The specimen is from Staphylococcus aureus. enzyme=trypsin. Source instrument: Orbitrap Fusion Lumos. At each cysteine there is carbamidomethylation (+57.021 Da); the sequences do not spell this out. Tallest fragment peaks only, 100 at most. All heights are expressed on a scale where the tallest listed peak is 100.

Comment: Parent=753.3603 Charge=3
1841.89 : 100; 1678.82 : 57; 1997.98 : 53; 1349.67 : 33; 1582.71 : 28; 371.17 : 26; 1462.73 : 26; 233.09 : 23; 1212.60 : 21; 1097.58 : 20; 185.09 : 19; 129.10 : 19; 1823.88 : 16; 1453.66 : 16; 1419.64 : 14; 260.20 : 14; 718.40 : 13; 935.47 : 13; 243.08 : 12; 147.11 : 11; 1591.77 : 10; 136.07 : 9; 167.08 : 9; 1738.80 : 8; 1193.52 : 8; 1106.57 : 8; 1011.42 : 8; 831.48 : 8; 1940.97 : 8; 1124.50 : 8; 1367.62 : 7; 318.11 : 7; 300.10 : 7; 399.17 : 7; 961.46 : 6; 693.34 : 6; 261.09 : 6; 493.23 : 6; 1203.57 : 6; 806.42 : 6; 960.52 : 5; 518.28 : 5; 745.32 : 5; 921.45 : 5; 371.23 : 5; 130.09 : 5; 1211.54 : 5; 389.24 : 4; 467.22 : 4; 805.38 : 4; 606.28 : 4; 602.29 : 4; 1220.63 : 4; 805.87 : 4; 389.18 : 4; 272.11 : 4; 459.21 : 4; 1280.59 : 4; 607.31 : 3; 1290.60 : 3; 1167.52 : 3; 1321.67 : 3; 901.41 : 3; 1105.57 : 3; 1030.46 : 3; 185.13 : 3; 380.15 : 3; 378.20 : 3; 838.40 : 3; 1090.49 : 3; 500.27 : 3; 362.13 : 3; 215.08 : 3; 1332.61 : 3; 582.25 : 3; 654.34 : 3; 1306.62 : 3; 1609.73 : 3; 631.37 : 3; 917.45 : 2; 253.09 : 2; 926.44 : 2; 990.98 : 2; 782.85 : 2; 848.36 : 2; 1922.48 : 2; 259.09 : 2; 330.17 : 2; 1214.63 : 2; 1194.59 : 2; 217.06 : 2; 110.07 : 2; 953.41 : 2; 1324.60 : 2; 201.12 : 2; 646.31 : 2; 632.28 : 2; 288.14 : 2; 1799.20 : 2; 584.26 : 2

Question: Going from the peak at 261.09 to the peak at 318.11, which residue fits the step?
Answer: The residue matching the gap of 57.02 is glycine (G), residue mass 57.02.

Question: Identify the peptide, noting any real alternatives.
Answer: EMGVYSELHDHEISIEEIK, probability 99%

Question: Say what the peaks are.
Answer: 110.07 imm. H | 129.10 y1-18 | 130.09 y1-17 | 136.07 imm. Y | 147.11 y1 | 201.12 internal IS | 233.09 a2 | 243.08 b2-18 | 253.09 internal HD | 259.09 internal EE | 260.20 y2 | 261.09 b2 | 288.14 internal MGV | 300.10 b3-18 | 318.11 b3 | 330.17 internal SEL | 362.13 internal YSE-18 | 371.23 y3-18 | 380.15 internal YSE | 389.24 y3 | 399.17 b4-18 | 459.21 internal SIEE | 467.22 internal SELH | 493.23 internal YSEL | 500.27 y4-18 | 518.28 y4 | 631.37 y5 | 718.40 y6 | 831.48 y7 | 921.45 y15^2 | 960.52 y8 | 990.98 y17-17^2 | 1097.58 y9 | 1194.59 y10-18 | 1212.60 y10 | 1349.67 y11 | 1591.77 y13 | 1678.82 y14 | 1823.88 y15-18 | 1841.89 y15 | 1940.97 y16 | 1997.98 y17